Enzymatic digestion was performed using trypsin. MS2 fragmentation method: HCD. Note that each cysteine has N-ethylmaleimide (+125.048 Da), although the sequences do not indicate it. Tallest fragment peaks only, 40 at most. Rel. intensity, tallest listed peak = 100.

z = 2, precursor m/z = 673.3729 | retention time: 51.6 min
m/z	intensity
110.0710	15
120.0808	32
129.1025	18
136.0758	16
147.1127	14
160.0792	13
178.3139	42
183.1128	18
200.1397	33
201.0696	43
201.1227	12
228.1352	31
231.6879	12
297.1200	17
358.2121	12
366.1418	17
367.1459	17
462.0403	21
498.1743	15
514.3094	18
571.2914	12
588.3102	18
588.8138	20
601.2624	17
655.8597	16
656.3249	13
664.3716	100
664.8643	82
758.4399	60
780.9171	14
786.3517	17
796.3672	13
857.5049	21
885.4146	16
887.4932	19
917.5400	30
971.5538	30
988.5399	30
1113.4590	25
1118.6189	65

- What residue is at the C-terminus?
  Lysine, K.

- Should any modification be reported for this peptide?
  No, none.

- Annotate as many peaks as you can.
  * 147.11 = y1+
* 358.21 = y3+
* 514.31 = y4+
* 758.44 = y6+
* 857.50 = y7+
* 971.55 = y8+
* 1118.62 = y9+
* 228.14 = b2+
* 588.31 = b5+
* 988.54 = b8+
* 129.10 = y1-H2O+
* 571.29 = b5-NH3+
* 200.14 = a2+
* 664.37 = prec-H2O++
* 664.86 = prec-NH3++
* 120.08 = imm. F

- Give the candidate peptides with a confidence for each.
  QVFNVLMRPNK (confidence 99%)

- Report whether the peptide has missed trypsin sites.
  No, none.

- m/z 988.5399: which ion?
  m/z 988.5399 is due to b8+, that is, the first 8 residues (QVFNVLMR), charge 1+.